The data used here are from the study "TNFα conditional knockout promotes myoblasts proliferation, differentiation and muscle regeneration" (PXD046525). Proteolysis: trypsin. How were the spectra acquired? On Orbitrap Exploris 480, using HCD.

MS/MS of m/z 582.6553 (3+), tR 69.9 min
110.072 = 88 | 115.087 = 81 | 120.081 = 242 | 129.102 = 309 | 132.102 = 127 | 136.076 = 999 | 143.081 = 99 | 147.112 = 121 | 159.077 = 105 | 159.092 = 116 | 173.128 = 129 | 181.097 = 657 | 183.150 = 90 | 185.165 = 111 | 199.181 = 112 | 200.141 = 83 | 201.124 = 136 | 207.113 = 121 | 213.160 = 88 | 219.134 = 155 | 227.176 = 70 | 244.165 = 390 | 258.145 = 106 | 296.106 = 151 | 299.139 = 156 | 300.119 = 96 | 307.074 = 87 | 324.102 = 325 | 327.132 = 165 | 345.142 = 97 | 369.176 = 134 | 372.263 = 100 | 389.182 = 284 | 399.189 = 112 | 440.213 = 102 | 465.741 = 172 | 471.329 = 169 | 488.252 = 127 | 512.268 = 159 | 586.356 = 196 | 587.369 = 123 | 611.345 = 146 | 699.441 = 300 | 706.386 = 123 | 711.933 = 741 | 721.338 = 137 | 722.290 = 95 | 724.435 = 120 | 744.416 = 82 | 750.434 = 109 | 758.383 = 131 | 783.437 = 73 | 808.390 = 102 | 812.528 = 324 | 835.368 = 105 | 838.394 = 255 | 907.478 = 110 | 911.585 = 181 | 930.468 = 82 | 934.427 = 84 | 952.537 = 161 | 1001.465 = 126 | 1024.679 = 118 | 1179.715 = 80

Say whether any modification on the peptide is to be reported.
Yep: carbamidomethylation on C2 and deamidation on N4.

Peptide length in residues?
15 amino acid residues.

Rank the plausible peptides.
1) YC[Carbamidomethyl]PN[Deamidated]SVLVIIDVKPK	0.95

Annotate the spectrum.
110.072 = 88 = ? | 115.087 = 81 = ? | 120.081 = 242 = ? | 129.102 = 309 = y1-H2O | 132.102 = 127 = ? | 136.076 = 999 = imm. Y | 143.081 = 99 = ? | 147.112 = 121 = y1 | 159.077 = 105 = ? | 159.092 = 116 = ? | 173.128 = 129 = ? | 181.097 = 657 = ? | 183.150 = 90 = ? | 185.165 = 111 = int VL-CO | 199.181 = 112 = int II-CO | 200.141 = 83 = ? | 201.124 = 136 = ? | 207.113 = 121 = ? | 213.160 = 88 = int VL | 219.134 = 155 = ? | 227.176 = 70 = int II | 244.165 = 390 = y2 | 258.145 = 106 = ? | 296.106 = 151 = a2 | 299.139 = 156 = ? | 300.119 = 96 = int PN[Deamidated]S | 307.074 = 87 = ? | 324.102 = 325 = b2 | 327.132 = 165 = ? | 345.142 = 97 = ? | 369.176 = 134 = ? | 372.263 = 100 = y3 | 389.182 = 284 = ? | 399.189 = 112 = int PN[Deamidated]SV | 440.213 = 102 = ? | 465.741 = 172 = ? | 471.329 = 169 = y4 | 488.252 = 127 = ? | 512.268 = 159 = ? | 586.356 = 196 = y5 | 587.369 = 123 = ? | 611.345 = 146 = int PN[Deamidated]SVLV | 699.441 = 300 = y6 | 706.386 = 123 = ? | 711.933 = 741 = y13++ | 721.338 = 137 = ? | 722.290 = 95 = b6 | 724.435 = 120 = ? | 744.416 = 82 = ? | 750.434 = 109 = ? | 758.383 = 131 = ? | 783.437 = 73 = y14-NH3++ | 808.390 = 102 = ? | 812.528 = 324 = y7 | 835.368 = 105 = b7 | 838.394 = 255 = ? | 907.478 = 110 = ? | 911.585 = 181 = y8 | 930.468 = 82 = ? | 934.427 = 84 = b8 | 952.537 = 161 = ? | 1001.465 = 126 = ? | 1024.679 = 118 = y9 | 1179.715 = 80 = ?

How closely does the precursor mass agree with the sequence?
The expected m/z is 582.6551, making the error +0.4 ppm.

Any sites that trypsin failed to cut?
There are none.